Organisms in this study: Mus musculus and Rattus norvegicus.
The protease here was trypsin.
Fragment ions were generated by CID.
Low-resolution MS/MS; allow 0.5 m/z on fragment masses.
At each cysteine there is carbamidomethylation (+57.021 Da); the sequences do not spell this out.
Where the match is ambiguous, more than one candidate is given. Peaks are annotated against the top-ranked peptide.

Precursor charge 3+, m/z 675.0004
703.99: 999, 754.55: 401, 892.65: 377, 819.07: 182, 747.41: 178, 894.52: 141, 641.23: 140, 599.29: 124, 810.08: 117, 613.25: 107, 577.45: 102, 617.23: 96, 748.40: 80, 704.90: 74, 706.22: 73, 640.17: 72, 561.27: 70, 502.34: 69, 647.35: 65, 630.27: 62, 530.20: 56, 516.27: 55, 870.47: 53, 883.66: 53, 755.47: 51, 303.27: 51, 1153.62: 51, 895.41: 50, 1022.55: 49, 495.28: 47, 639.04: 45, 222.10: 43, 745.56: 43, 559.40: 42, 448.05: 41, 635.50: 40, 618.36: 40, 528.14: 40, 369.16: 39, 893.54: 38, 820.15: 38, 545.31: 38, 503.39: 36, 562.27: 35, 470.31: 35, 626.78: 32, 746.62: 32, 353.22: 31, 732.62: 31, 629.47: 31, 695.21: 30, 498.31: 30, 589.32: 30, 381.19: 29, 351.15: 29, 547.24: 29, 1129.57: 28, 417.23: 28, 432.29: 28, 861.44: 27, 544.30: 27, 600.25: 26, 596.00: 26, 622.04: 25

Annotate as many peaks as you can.
303.27	y2
432.29	y3
561.27	y4
747.41	y6
894.52	y7
1022.55	y8
1153.62	y9
577.45	y9++
703.99	y12++
754.55	y13++
819.07	y14++
892.65	y15++
516.27	b4
870.47	b8
1129.57	b10
544.30	y4-NH3
810.08	y14-H2O++
222.10	b2-H2O
369.16	b3-H2O
599.29	b5-H2O
617.23	b5 or b16+++
748.40	y6 M+1
895.41	y7 M+1

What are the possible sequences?
1. (pyro)-QKFETPGVMQFSVEEKR	99%

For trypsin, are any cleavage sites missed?
The count is 2, after K2 and K16.

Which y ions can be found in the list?
y2, y3, y4, y6, y7, y8, y9, y12, y13, y14 and y15.